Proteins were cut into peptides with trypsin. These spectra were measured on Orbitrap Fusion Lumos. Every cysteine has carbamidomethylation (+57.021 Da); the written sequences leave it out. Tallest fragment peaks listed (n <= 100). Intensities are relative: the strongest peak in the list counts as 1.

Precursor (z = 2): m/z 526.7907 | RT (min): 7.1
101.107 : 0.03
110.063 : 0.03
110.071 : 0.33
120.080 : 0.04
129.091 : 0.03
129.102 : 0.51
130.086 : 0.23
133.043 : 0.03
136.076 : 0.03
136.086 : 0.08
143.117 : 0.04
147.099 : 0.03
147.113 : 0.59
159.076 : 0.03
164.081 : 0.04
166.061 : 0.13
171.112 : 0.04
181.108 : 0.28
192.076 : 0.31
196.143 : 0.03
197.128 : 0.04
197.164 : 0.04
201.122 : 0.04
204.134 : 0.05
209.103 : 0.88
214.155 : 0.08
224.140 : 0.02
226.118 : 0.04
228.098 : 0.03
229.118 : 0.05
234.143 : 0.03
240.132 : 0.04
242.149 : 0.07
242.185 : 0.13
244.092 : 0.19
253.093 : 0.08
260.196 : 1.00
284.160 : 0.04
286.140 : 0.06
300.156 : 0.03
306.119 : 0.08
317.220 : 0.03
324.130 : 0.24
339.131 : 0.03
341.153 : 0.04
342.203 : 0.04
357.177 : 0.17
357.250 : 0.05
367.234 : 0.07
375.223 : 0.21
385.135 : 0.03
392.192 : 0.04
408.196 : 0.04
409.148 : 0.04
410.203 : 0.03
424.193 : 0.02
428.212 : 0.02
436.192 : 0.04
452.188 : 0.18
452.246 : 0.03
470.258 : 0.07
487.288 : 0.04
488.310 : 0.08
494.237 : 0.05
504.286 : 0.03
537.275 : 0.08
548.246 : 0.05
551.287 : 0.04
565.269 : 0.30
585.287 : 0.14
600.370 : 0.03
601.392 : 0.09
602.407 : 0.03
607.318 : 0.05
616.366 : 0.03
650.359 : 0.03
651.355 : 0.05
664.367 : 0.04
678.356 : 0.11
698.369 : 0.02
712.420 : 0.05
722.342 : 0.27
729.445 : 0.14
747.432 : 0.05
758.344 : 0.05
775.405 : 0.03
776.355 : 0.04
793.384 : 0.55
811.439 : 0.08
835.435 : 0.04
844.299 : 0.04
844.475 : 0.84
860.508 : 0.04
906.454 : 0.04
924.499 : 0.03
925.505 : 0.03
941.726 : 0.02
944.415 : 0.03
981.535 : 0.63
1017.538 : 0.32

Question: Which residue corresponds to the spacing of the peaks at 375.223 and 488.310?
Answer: A difference of 113.087 is observed; it matches leucine or isoleucine (L/I), residue mass 113.084.

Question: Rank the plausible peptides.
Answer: AHDQLLDLK - very strong

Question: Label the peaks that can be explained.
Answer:
101.107 → imm. K
110.071 → imm. H
129.102 → y1-H2O
130.086 → y1-NH3
147.113 → y1
181.108 → a2
201.122 → internal LD-CO
209.103 → b2
214.155 → internal QL-CO
229.118 → internal LD
242.149 → internal QL
242.185 → y2-H2O
244.092 → internal DQ
253.093 → internal HD
260.196 → y2
306.119 → b3-H2O
324.130 → b3
342.203 → internal LLD
357.177 → internal DQL
375.223 → y3
424.193 → a4
452.188 → b4
470.258 → internal DQLL
488.310 → y4
494.237 → internal HDQL
537.275 → a5
548.246 → b5-NH3
565.269 → b5
601.392 → y5
650.359 → a6
678.356 → b6
712.420 → y6-NH3
729.445 → y6
776.355 → b7-NH3
793.384 → b7
844.475 → y7
981.535 → y8

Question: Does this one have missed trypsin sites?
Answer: It has none.

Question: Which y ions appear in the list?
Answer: y1, y2, y3, y4, y5, y6, y7 and y8.

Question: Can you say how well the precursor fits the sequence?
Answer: The error is +0.6 ppm relative to the theoretical m/z of 526.7904.